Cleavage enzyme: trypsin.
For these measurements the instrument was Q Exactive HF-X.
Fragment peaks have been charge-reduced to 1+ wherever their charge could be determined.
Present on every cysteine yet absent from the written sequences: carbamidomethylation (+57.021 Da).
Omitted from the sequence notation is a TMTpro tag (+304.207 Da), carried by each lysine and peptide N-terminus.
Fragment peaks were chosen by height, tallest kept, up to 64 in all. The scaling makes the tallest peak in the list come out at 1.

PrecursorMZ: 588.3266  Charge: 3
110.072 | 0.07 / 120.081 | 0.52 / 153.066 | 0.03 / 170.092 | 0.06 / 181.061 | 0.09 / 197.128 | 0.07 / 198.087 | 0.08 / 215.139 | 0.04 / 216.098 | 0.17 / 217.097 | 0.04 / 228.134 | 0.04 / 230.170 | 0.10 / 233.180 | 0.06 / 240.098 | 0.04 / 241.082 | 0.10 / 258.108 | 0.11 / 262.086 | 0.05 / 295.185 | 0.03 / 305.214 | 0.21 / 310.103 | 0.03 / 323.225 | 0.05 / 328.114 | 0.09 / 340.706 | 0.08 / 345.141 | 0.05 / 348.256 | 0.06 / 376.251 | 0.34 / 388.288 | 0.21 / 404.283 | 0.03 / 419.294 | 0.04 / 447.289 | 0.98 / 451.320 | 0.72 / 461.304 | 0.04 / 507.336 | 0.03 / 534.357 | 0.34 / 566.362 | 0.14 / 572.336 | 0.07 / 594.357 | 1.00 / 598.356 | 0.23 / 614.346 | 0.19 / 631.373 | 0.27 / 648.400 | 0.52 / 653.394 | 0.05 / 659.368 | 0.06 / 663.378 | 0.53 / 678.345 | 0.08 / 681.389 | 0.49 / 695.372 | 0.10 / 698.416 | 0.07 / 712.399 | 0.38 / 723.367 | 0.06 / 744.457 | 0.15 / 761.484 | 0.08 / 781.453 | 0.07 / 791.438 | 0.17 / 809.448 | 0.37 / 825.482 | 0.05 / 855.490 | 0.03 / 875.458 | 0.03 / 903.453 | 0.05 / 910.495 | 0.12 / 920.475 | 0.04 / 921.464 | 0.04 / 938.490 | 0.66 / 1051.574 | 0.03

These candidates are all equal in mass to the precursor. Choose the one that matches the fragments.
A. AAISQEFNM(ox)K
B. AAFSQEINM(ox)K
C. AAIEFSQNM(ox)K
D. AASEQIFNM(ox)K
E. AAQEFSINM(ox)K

B = AAFSQEINM(ox)K.

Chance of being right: 99%
Annotated peaks:
ion	m/z
b3	594.357
b2	447.289
y1	451.320
b6	938.490
b4-18	663.378
y3-64	648.400
imm(F)	120.081
b4	681.389
y3	712.399
b5	809.448
y2-64	534.357
b1	376.251
y2	598.356
intact tag	305.214
b5-18	791.438
int(SQ)	216.098
a3	566.362
a6	910.495
int(QE)	258.108
y3-17	695.372
y4-64	761.484
int(SQ-18)	198.087
a5	781.453
a1	348.256
int(NM(ox))	262.086
int(SQE)	345.141
a4	653.394
y4	825.482
b6-17	921.464
int(QE-18)	240.098
a2	419.294
b6-18	920.475
int(IN)	228.134
b7	1051.574